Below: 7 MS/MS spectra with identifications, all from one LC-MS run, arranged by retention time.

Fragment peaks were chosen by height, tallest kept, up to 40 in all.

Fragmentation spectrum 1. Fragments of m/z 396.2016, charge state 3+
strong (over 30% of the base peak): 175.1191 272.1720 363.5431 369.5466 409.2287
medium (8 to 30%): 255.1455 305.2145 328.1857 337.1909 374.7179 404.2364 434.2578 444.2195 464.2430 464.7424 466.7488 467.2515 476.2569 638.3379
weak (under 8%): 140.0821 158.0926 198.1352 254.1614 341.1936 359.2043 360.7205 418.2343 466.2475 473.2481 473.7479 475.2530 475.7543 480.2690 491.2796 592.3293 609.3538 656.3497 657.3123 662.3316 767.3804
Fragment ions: y1 = 175.12, y2 = 272.17, b1 = 434.26, b2 = 491.28, b3 = 592.33, b4^2 = 374.72, y1-17 = 158.09, y2-18 = 254.16, y2-17 = 255.15, y3-98 = 341.19, y6-98^2 = 328.19, b5-98^2 = 409.23, prec-98^3 = 363.54, tag ion = 305.21
Peptide: (+304.21)-EGTRS(+79.97)PR [0.99]
Calculated mass: 1185.5828 Da; Cleavages seen: 6 of 6; Protein: Nuclear receptor corepressor 1 (NCOR1, O75376); Protein's organism: Homo sapiens; Stretches of unproven order: none

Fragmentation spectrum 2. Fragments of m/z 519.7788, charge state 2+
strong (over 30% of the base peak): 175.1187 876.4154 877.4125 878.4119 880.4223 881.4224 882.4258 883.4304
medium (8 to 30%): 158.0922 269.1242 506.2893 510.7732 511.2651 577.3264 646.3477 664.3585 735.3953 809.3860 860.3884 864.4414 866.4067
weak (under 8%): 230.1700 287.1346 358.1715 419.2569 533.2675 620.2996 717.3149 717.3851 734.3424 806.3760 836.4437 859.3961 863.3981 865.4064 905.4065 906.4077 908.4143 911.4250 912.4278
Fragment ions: y1 = 175.12, y5 = 533.27, y6 = 620.30, b1 = 419.26, b2 = 506.29, b3 = 577.33, b4 = 664.36, b5 = 735.40, b6 = 864.44, y1-17 = 158.09, y2-17 = 287.13, y3-17 = 358.17, b4-18 = 646.35, b5-18 = 717.39, a6 = 836.44, prec-18^2 = 510.77, prec-17^2 = 511.27
Peptide: (+304.21)-NSASAER [0.99]
Calculated mass: 1037.5426 Da; Cleavages seen: 6 of 6; Protein: RNA-binding protein 15 (RBM15, Q96T37); Protein's organism: Homo sapiens; Stretches of unproven order: none

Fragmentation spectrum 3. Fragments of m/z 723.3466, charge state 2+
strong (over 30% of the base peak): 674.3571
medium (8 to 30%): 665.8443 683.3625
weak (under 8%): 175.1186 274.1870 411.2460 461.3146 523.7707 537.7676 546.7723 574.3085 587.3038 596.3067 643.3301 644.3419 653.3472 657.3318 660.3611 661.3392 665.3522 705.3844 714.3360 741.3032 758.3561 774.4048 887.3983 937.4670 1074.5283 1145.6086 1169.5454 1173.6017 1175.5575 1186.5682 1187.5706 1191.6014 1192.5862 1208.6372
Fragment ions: y1 = 175.12, y2 = 274.19, y3 = 411.25, y4 = 574.31, y5 = 741.30, b1 = 461.31, b3 = 705.38, y5-98 = 643.33, y6-98 = 758.36, y7-98 = 887.40, b4-98 = 774.40, b5-98 = 937.47, b6-98 = 1074.53, b6-98^2 = 537.77, b7-98 = 1173.60, b7-98^2 = 587.30, prec-98^2 = 674.36, prec-18^2 = 714.34
Peptide: (+304.21)-REDS(+79.97)YHVR [0.99]
Calculated mass: 1444.6785 Da; Cleavages seen: 6 of 7; Protein: Dual specificity protein kinase CLK2 (CLK2, P49760); Protein's organism: Homo sapiens; Stretches of unproven order: E2-D3

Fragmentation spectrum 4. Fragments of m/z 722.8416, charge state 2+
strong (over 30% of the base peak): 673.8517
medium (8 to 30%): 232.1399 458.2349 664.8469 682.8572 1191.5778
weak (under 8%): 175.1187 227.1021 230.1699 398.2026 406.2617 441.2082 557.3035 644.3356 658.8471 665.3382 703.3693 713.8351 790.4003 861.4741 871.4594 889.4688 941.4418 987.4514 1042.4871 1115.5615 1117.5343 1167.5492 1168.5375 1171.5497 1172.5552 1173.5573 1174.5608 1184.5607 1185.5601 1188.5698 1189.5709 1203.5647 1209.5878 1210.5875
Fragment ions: y1 = 175.12, y2 = 232.14, y4 = 458.23, y5 = 557.30, y6 = 644.34, b1 = 406.26, b7 = 987.45, y4-17 = 441.21, y10-98 = 941.44, b5-98 = 703.37, b6-98 = 790.40, b7-98 = 889.47, b9-98 = 1115.56, prec-98^2 = 673.85, prec-18^2 = 713.84, int(PE) = 227.10
Peptide: (+304.21)-TGNGS(+79.97)SVPEGR [0.98]
Calculated mass: 1443.6680 Da; Cleavages seen: 6 of 10; Stretches of unproven order: G2-S5, P8-E9

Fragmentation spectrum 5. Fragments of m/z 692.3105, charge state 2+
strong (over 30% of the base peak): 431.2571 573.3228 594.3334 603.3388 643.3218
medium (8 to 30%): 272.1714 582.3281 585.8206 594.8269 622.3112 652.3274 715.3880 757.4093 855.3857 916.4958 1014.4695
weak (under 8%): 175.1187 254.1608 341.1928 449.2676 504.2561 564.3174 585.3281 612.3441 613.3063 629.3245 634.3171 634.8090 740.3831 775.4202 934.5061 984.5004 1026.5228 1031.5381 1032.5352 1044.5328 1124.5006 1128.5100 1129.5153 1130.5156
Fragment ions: y1 = 175.12, y2 = 272.17, y6 = 855.39, y2-18 = 254.16, y3-98 = 341.19, y4-98 = 504.26, y6-98 = 757.41, b2-98 = 431.26, b6-98 = 1014.47, prec-98^2 = 643.32
Peptide: (+304.21)-GS(+79.97)PRYS(+79.97)PR [0.98]
Calculated mass: 1382.6070 Da; Cleavages seen: 3 of 7; Protein: Serine/arginine-rich splicing factor 1 (SRSF1, Q07955); Protein's organism: Homo sapiens; Stretches of unproven order: G1-S2, P3-S6

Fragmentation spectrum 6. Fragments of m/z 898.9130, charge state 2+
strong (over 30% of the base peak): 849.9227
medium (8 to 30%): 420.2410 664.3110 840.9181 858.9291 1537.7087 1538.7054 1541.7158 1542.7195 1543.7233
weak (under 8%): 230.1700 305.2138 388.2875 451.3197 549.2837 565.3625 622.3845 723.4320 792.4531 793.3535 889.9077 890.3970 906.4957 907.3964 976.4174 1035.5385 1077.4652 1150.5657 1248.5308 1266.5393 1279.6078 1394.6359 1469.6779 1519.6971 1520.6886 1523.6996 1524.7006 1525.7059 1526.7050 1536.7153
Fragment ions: y1 = 451.32, y2 = 565.36, y3 = 622.38, y4 = 723.43, b1 = 420.24, b2 = 549.28, b3 = 664.31, b4 = 793.35, b5 = 907.40, y5-98 = 792.45, y6-98 = 906.50, y7-98 = 1035.54, y8-98 = 1150.57, y9-98 = 1279.61, b6-98 = 976.42, b7-98 = 1077.47, prec-98^2 = 849.92, prec-18^2 = 889.91, prec-17^2 = 890.40, tag ion = 305.21
Peptide: (+304.21)-DEDENS(+79.97)TGNK(+304.21) [0.98]
Calculated mass: 1795.8122 Da; Cleavages seen: 9 of 9; Protein: SWI/SNF complex subunit SMARCC2 (SMARCC2, Q8TAQ2); Protein's organism: Homo sapiens; Stretches of unproven order: none

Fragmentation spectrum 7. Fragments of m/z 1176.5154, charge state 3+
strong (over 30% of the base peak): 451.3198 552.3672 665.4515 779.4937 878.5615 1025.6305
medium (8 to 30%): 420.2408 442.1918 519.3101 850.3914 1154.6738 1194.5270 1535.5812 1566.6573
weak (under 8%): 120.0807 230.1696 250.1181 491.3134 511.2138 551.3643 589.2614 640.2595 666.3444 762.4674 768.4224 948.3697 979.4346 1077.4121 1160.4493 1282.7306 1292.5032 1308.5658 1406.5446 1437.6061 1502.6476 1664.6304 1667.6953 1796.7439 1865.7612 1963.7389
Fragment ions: y1 = 451.32, y2 = 552.37, y3 = 665.45, y4 = 779.49, y5 = 878.56, y6 = 1025.63, y7 = 1154.67, y8 = 1282.73, b1 = 420.24, b2 = 519.31, b3 = 666.34, b5 = 948.37, b6 = 1077.41, b8 = 1292.50, b9 = 1406.54, b10 = 1535.58, b11 = 1664.63, y4-17 = 762.47, y11-98^2 = 768.42, b5-98 = 850.39, b6-98 = 979.43, b7-18 = 1160.45, b8-98 = 1194.53, b9-98 = 1308.57, b10-98 = 1437.61, b11-98 = 1566.66, b12-98 = 1667.70, b13-98 = 1796.74, b14-98 = 1963.74, a2 = 491.31, int(PSQE) = 442.19, int(PSQEF) = 589.26, imm F = 120.08
Peptide: (+304.21)-DVM(+15.99)S(+79.97)DETNNEETES(+79.97)PSQEFVNITK(+304.21) [0.90] / (+304.21)-DVM(+15.99)S(+79.97)DETNNEETESPS(+79.97)QEFVNITK(+304.21) [0.05]
The site of the modification is ambiguous.
Calculated mass: 3526.5233 Da; Cleavages seen: 17 of 23; Protein: Microtubule-associated protein 1B (MAP1B, P46821); Protein's organism: Homo sapiens; Stretches of unproven order: S4-D5, T7-N8, T12-S16

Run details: Sample: Homo sapiens. Sample details: run type: fraction series; extract: Fe-NTA phosphopeptide enrichment; fraction: 7. The sample was digested using trypsin. Mass spectrometer Orbitrap Ascend, fragmentation HCD.